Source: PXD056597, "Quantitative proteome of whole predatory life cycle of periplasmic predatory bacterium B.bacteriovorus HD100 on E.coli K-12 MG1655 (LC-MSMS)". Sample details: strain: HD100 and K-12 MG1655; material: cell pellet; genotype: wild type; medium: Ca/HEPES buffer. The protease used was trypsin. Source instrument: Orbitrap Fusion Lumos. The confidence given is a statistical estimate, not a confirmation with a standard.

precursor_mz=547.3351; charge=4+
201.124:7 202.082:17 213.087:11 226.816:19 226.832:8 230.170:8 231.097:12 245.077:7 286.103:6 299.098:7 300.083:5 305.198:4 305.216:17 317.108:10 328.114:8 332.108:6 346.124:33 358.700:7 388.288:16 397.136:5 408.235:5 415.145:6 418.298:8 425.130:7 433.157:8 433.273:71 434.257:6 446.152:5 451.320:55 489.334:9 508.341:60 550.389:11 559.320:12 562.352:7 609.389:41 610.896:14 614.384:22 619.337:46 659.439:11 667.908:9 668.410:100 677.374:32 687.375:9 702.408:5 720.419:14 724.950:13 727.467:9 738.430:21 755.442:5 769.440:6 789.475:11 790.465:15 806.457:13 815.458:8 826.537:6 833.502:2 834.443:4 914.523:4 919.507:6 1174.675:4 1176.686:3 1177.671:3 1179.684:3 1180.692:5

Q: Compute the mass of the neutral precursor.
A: It is 2185.311 Da, since (m/z − 1.00728) × 4 gives that value.

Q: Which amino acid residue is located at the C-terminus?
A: Lysine, written K.

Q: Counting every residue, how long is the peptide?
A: Peptide length = 11 residues.

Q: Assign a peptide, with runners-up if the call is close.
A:
  (+304.21)-QIIEK(+304.21)DLETGK(+304.21) | firm

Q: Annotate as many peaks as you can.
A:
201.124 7 unassigned
202.082 17 unassigned
213.087 11 int ET-18
226.816 19 unassigned
226.832 8 unassigned
230.170 8 unassigned
231.097 12 int ET
245.077 7 unassigned
286.103 6 unassigned
299.098 7 unassigned
300.083 5 unassigned
305.198 4 y3^2+
305.216 17 tag ion
317.108 10 unassigned
328.114 8 unassigned
332.108 6 unassigned
346.124 33 unassigned
358.700 7 unassigned
388.288 16 unassigned
397.136 5 unassigned
408.235 5 unassigned
415.145 6 unassigned
418.298 8 unassigned
425.130 7 unassigned
433.157 8 unassigned
433.273 71 b1
434.257 6 unassigned
446.152 5 unassigned
451.320 55 y1
489.334 9 unassigned
508.341 60 y2
550.389 11 unassigned
559.320 12 unassigned
562.352 7 int EK(+304.21)
609.389 41 y3
610.896 14 b5^2+
614.384 22 unassigned
619.337 46 unassigned
659.439 11 b3
667.908 9 unassigned
668.410 100 b6^2+
677.374 32 int EK(+304.21)D
687.375 9 unassigned
702.408 5 unassigned
720.419 14 y4-18
724.950 13 b7^2+
727.467 9 unassigned
738.430 21 y4
755.442 5 y8-18^2+
769.440 6 unassigned
789.475 11 b8^2+
790.465 15 int IEK(+304.21)D
806.457 13 unassigned
815.458 8 unassigned
826.537 6 unassigned
833.502 2 y5-18
834.443 4 unassigned
914.523 4 unassigned
919.507 6 unassigned
1174.675 4 unassigned
1176.686 3 unassigned
1177.671 3 unassigned
1179.684 3 unassigned
1180.692 5 unassigned